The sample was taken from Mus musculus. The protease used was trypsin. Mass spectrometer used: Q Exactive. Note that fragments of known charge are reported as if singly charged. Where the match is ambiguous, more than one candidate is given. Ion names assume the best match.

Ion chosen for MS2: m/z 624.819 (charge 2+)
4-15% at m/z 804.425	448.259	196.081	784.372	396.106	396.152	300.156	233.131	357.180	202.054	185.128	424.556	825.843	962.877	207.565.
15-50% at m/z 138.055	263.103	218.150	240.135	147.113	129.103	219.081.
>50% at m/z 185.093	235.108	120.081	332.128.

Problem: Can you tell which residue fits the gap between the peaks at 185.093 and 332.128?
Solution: A gap of 147.035 fits methionine (M) with oxidation, residue mass 147.035.

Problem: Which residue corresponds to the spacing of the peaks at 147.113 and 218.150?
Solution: The interval measures 71.037 and matches alanine (A), residue mass 71.037.

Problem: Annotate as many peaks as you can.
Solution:
m/z 147.11: y1
m/z 218.15: y2
m/z 448.26: y4
m/z 804.43: y8
m/z 185.09: b2
m/z 332.13: b3
m/z 129.10: y1-H2O
m/z 300.16: internal DAI
m/z 357.18: internal LGDA

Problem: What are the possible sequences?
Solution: [+42.0106]-AAM[+15.9949]LGDAIMVAK
Reliability: 0.99

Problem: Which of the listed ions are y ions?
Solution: y1, y2, y4 and y8.